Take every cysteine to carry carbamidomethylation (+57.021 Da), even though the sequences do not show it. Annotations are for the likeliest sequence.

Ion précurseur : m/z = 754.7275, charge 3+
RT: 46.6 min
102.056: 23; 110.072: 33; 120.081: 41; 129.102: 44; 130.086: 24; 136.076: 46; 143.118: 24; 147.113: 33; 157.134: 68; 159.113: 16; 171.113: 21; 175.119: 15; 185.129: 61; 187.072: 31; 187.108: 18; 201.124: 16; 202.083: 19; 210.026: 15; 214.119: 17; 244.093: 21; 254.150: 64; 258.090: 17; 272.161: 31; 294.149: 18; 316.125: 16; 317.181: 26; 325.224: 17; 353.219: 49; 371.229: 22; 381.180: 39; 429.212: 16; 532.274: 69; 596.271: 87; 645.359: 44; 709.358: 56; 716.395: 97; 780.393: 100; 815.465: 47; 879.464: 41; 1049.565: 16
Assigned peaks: 147.11 [y1 +K] | 294.15 [y2 +M[+15.9949]] | 381.18 [y3 +S] | 596.27 [y5 +SQ] | 709.36 [y6 +L] | 780.39 [y7 +A] | 879.46 [y8 +V] | 1049.57 [y10 +GL] | 185.13 [b2 +AL] | 272.16 [b3 +S] | 371.23 [b4 +V] | 129.10 [y1-H2O] | 130.09 [y1-NH3] | 317.18 [y3-CH4SO] | 532.27 [y5-CH4SO] | 645.36 [y6-CH4SO] | 716.40 [y7-CH4SO] | 815.47 [y8-CH4SO] | 254.15 [b3-H2O] | 353.22 [b4-H2O] | 157.13 [a2] | 143.12 [int GL-CO] | 159.11 [int SV-CO] | 171.11 [int GL] | 187.07 [int EG] | 187.11 [int SV] | 201.12 [int LS] | 202.08 [int SN] | 244.09 [int GEG] | 316.13 [int SNN] | 429.21 [int SNNI] | 102.06 [imm. E]
Putative peptide: ALSVVSNNIEGEGLVALSQSM[+15.9949]K [very strong]
Molecular formula: C95H164N26O35S
Mass error: +1.5 ppm
Bonds covered: 11 of 21
Source protein: Leucine-rich repeat-containing protein 34 (LRRC34, Q8IZ02)
Residues: 355-376
Observed mass: 2261.161 Da

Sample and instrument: Biological source: Homo sapiens. Sample details: material: ejaculated spermatozoa. The protease here was trypsin. Which fragmentation method? HCD.